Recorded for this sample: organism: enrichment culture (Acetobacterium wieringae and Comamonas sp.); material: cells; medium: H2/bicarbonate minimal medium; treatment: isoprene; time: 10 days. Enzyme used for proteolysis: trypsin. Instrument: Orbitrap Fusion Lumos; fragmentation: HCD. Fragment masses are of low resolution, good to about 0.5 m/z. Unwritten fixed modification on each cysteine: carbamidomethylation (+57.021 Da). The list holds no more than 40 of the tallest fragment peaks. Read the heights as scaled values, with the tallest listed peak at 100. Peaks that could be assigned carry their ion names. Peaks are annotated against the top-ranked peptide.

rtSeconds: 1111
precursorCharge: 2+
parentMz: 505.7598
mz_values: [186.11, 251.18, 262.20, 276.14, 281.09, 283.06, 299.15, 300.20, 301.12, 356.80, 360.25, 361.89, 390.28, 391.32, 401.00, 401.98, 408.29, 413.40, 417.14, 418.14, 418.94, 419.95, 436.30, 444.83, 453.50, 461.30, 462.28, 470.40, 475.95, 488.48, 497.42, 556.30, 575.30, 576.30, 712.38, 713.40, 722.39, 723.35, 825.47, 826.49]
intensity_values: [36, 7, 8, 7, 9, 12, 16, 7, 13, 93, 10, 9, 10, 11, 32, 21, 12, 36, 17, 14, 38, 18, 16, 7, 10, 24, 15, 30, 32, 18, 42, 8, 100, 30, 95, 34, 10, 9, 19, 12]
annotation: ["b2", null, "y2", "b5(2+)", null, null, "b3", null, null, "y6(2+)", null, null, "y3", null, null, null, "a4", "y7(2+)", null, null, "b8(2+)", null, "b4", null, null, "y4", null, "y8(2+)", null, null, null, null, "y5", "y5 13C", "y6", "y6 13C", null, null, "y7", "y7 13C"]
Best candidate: ANIHNAQSR - high
Mods: none | Monoisotopic mass: 1009.5053 Da | Precursor error: -0.3 ppm | Matched intensity: 65% | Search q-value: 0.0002 | Precursor neutral mass: 1009.505 Da | Residues whose order the peaks leave open: none